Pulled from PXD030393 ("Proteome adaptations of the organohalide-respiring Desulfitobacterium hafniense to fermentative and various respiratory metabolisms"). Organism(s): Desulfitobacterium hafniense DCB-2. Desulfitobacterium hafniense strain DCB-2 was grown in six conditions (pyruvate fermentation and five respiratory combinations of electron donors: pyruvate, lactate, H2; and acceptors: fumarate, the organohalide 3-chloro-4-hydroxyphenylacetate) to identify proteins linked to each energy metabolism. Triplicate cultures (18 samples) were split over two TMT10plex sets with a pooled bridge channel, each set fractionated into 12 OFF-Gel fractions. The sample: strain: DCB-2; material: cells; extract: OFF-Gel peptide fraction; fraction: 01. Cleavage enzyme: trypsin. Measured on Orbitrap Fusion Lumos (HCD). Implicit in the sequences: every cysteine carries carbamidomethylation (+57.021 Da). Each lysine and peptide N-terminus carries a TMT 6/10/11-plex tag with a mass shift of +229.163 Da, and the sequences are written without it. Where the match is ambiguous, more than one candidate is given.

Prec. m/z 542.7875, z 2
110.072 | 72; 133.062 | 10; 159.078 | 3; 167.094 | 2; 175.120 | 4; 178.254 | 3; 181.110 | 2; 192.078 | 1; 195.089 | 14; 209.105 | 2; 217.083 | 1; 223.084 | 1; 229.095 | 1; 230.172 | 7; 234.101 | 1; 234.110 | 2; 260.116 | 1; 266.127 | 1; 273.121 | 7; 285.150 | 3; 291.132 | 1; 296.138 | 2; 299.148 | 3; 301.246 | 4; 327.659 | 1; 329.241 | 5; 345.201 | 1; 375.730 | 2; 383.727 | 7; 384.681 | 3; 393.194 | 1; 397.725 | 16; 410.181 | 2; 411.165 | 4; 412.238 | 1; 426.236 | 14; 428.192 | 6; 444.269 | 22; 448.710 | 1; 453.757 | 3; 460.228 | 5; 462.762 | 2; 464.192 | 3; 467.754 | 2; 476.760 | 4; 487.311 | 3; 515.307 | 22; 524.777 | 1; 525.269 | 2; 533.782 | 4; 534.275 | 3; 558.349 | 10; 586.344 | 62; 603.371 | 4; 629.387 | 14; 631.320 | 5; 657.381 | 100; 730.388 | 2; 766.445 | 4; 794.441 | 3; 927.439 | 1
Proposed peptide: VDAAAHGTN (confidence 99%)
PTMs: only the fixed ones | Calculated mass: 1083.5512 Da | Intensity explained: 87% | Bonds covered: 8 of 8 | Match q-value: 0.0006 | Precursor neutral mass: 1083.560 Da | Order taken from the database: none
Explained peaks:
* 110.072 = imm. H
* 133.062 = y1
* 159.078 = int. GT
* 167.094 = int. HG-CO
* 181.110 = int. AH-CO
* 195.089 = int. HG
* 209.105 = int. AH
* 217.083 = y2-NH3
* 230.172 = tag ion
* 234.110 = y2
* 266.127 = int. AHG
* 273.121 = y3-H2O
* 291.132 = y3
* 296.138 = int. HGT
* 301.246 = a1
* 329.241 = b1
* 397.725 = b6²⁺
* 410.181 = y4-H2O
* 411.165 = y4-NH3
* 426.236 = b7²⁺
* 428.192 = y4
* 444.269 = b2
* 467.754 = b8-H2O²⁺
* 476.760 = b8²⁺
* 487.311 = a3
* 515.307 = b3
* 533.782 = precursor-H2O²⁺
* 534.275 = precursor-NH3²⁺
* 558.349 = a4
* 586.344 = b4
* 629.387 = a5
* 657.381 = b5
* 766.445 = a6
* 794.441 = b6